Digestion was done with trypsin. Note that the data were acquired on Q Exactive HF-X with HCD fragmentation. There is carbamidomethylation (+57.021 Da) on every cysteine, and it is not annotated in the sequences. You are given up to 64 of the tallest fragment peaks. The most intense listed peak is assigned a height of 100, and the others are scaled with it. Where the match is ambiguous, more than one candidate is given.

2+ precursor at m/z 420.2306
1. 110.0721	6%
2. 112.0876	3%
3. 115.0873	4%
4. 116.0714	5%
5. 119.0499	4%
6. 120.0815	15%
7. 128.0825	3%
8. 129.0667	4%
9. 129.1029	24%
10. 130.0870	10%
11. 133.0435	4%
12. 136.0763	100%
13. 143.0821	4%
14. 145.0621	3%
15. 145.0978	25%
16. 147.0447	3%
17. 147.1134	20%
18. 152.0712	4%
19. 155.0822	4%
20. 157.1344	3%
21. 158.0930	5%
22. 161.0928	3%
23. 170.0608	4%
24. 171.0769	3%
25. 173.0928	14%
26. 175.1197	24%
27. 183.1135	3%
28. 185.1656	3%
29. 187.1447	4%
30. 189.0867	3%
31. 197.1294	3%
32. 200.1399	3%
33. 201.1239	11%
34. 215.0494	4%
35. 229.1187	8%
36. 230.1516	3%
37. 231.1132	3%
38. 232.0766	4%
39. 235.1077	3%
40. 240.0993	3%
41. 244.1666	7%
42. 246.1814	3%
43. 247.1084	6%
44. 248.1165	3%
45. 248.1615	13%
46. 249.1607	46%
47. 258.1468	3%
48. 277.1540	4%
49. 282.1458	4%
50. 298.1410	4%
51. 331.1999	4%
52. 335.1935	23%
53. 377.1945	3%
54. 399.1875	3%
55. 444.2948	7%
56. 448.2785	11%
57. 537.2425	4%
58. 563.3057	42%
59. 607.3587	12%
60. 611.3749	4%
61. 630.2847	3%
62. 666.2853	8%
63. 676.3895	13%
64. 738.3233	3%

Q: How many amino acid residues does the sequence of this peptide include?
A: 7 amino acid residues.

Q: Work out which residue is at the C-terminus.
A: K = lysine.

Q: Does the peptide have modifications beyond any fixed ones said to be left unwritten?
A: None.

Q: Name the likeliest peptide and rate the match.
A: YIDISTK
Match probability: 99%

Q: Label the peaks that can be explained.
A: y(1) +K = 147.1134 | y(2) +T = 248.1615 | y(3) +S = 335.1935 | y(4) +I = 448.2785 | y(5) +D = 563.3057 | y(6) +I = 676.3895 | b(2) +YI = 277.1540 | y(1)-H2O = 129.1029 | y(1)-NH3 = 130.0870 | y(2)-H2O = 230.1516 | a(2) = 249.1607 | ST-CO internal = 161.0928 | ST-H2O internal = 171.0769 | IS-H2O internal = 183.1135 | ST internal = 189.0867 | IS internal = 201.1239 | ID internal = 229.1187 | imm Y = 136.0763

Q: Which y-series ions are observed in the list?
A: y1, y2, y3, y4, y5 and y6.